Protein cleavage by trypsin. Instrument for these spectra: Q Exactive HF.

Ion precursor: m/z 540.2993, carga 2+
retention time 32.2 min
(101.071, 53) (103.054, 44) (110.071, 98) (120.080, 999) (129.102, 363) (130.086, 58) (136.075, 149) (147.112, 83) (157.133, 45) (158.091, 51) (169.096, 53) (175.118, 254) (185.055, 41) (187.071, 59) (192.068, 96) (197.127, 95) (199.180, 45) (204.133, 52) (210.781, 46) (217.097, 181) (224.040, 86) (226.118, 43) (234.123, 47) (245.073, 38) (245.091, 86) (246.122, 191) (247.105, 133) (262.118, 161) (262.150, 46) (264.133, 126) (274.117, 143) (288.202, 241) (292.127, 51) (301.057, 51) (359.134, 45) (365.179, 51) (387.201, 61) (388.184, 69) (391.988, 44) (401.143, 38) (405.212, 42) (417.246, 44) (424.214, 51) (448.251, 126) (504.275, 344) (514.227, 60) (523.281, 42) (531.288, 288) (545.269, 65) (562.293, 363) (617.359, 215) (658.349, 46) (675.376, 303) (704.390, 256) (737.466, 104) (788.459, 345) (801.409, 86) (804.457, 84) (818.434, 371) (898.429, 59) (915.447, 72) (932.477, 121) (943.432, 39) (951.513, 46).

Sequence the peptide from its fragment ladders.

Converting the precursor at m/z 540.2993 (2+) to neutral mass gives 1078.584 Da.

y ions: C-terminus first, starting mass water plus a proton (19.018):
y1 175.118: +156.100 = R
y2 262.150: +87.032 = S
y4 448.251: +186.101 = maybe S + V; order not shown
y5 562.293: +114.042 = N
y6 675.376: +113.083 = L/I
y7 788.459: +113.083 = L/I
y8 951.513: +163.054 = Y
Remainder from the last y ion to MH+: 128.08 = Q

b series | from N-terminus | start H+ (1.007):
b2 292.127: +291.120 = maybe Q + Y; order not shown
b3 405.212: +113.085 = L/I
b(n) 818.434: +413.222 = an unresolved gap
From the last b ion up to MH+ less water: 243.15 = maybe R + S; order not shown

These steps get as far as QYLLN<gap 186.101>SR, leaving the gaps open. Any L could be I.

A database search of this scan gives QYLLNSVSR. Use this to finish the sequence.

186.101: SV, 186.100 by calculation
The peptide's calculated mass is 1078.577 Da.

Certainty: 0.90
Peaks accounted for: {"a1+": 101.071, "imm. Y": 136.075, "y1-NH3+": 158.091, "y1+": 175.118, "y2+": 262.150, "a2+": 264.133, "b2-H2O+": 274.117, "b2+": 292.127, "b3-H2O+": 387.201, "b3-NH3+": 388.184, "b3+": 405.212, "y4+": 448.251, "p-H2O++": 531.288, "y5-NH3+": 545.269, "y5+": 562.293, "y6-NH3+": 658.349, "y6+": 675.376, "y7+": 788.459, "b7-NH3+": 801.409, "b7+": 818.434, "y8+": 951.513}
Probably mixed in: FNNSLSELR, 2+, precursor 540.28. Ions: b2+ 262.118, y2+ 288.202, y3+ 417.246, y4+ 504.275, y5+ 617.359, y6+ 704.390, y8+ 932.477